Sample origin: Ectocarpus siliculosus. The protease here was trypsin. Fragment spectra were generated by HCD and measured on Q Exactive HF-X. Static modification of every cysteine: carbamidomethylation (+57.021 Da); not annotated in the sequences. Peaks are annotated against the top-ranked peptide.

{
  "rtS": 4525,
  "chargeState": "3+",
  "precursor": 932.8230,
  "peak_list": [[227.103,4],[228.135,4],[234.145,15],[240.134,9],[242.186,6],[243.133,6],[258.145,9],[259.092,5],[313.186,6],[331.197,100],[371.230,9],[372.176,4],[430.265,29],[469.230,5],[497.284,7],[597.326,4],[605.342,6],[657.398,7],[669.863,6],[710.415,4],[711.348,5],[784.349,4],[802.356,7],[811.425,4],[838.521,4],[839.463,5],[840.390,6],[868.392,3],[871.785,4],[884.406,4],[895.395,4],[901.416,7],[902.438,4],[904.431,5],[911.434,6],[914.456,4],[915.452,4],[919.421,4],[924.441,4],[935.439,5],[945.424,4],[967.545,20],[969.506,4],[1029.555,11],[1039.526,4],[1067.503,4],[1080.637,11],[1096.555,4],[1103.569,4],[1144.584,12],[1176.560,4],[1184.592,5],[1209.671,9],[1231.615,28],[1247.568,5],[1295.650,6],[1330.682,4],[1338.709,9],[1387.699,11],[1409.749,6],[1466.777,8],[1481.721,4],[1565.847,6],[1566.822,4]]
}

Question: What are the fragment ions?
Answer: 331.197 = y3 | 430.265 = y4 | 1231.615 = y12 | 967.545 = b9 | 234.145 = y2 | 1144.584 = y11 | 1387.699 = y14 | 1029.555 = y10 | 1080.637 = b10 | 258.145 = b3 | 240.134 = b3-H2O | 1209.671 = b11 | 371.230 = b4 | 1338.709 = b12 | 1466.777 = b14 | 657.398 = y6 | 605.342 = b11 2+ | 1409.749 = b13 | 243.133 = int. EL | 313.186 = y3-H2O | 669.863 = b12 2+ | 242.186 = int. LK | 1565.847 = b15 | 259.092 = int. EE | 469.230 = int. PELE | 372.176 = int. ELE | 915.452 = y18 2+ | 228.135 = int. NI | 227.103 = int. PE | 1330.682 = y13

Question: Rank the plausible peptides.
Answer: GSLLKPELELEEAGVSDGDTVNIVPSK, 99%

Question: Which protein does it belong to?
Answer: Ubiquitin-like domain-containing protein (Esi_0129_0013, D8LE10), residues 70 to 96.

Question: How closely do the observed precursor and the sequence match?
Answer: That is an error of +1.1 ppm, since the calculated m/z is 932.8220.

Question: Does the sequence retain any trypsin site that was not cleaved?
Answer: The peptide contains none.